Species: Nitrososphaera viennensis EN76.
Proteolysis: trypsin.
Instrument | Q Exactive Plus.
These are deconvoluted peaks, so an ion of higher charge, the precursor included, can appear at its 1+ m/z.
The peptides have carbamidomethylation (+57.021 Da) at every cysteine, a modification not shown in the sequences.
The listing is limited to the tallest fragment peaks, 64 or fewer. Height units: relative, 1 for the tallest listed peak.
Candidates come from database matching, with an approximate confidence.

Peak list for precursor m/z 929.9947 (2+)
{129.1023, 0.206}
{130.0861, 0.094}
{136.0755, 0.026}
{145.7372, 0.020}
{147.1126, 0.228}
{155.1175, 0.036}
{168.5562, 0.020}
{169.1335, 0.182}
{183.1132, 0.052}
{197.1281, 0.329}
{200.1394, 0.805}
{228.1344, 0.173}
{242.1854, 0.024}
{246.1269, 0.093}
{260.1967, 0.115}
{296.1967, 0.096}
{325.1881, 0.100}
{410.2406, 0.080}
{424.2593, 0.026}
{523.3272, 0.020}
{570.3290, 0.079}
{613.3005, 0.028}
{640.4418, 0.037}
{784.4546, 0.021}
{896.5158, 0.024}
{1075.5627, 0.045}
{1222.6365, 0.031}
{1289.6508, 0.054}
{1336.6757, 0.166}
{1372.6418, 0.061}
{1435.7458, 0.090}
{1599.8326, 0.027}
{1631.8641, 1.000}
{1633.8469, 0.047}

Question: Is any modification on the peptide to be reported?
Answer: No, none to report.

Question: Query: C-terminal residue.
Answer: That is lysine (K).

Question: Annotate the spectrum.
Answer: {"y13": 1631.8641, "a2": 200.1394, "internal PV": 197.1281, "y1": 147.1126, "y1-H2O": 129.1023, "internal PV-CO": 169.1335, "b2": 228.1344, "y10": 1336.6757, "y2": 260.1967, "b3": 325.1881, "internal PVV": 296.1967, "y1-NH3": 130.0861, "y11": 1435.7458, "internal PVVN": 410.2406, "y4": 570.3290, "b11": 1289.6508, "y8": 1075.5627, "y9": 1222.6365, "imm(Y)": 136.0755, "b4": 424.2593, "y2-H2O": 242.1854, "b5": 523.3272}

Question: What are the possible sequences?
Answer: {"NLPVVNFAYRDYFIK": 0.99}

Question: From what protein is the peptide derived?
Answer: histidine kinase (NVIE_021310, A0A060HLN9), residues 136 to 150.

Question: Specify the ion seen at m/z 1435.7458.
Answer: m/z 1435.7458 represents y11, namely the last 11 residues (VNFAYRDYFIK), charge 1+.

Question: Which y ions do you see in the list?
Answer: y1, y2, y4, y8, y9, y10, y11 and y13.